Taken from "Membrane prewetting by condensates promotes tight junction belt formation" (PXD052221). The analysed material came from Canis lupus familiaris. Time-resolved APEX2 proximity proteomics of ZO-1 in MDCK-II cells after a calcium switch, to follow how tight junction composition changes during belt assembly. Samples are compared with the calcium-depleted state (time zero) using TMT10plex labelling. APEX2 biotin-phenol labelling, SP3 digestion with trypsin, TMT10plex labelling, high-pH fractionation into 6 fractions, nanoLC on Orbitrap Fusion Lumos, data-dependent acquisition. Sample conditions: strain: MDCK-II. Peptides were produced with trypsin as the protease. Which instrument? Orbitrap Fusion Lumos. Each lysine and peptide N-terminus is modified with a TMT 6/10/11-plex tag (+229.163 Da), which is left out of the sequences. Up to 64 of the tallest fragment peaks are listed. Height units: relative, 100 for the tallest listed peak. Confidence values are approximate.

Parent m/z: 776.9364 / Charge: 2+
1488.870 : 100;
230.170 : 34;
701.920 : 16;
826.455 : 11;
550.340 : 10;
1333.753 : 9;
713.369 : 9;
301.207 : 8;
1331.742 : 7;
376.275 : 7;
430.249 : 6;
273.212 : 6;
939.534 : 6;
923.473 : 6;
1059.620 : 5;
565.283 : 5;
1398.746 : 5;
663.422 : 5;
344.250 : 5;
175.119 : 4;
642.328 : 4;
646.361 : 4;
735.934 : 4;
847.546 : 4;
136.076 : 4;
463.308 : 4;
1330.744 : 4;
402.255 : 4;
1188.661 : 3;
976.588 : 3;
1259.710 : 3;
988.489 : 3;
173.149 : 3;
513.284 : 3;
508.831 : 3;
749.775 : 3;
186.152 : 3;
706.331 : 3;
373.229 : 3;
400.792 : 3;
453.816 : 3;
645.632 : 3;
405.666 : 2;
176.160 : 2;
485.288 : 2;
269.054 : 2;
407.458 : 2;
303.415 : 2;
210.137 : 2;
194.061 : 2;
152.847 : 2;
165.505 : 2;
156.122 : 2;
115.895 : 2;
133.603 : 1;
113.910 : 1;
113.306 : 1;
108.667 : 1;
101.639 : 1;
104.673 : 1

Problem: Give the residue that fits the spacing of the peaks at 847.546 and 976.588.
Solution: With a residue mass of 129.043, glutamate (E) matches the gap of 129.042.

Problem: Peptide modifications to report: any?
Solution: Yes, modified as follows: oxidation on M3.

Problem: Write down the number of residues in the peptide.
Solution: Residues: 10.

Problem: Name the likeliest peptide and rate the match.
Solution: AEM(+15.99)EALLSSK
How sure: firm

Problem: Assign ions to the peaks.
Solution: tag ion (230.170), b(6)-CH4SO (826.455), y(3) (550.340), b(5)-CH4SO (713.369), b(1) (301.207), y(1) (376.275), b(2) (430.249), a(1) (273.212), b(7)-CH4SO (939.534), y(8)-CH4SO (1059.620), y(4) (663.422), b(4)-CH4SO (642.328), y(6) (847.546), y(2) (463.308), a(2) (402.255), y(9)-CH4SO (1188.661), y(7) (976.588), b(3)-CH4SO (513.284), b(4) (706.331)

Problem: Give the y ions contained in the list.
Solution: y1, y2, y3, y4, y6 and y7.

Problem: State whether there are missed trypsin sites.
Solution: None present.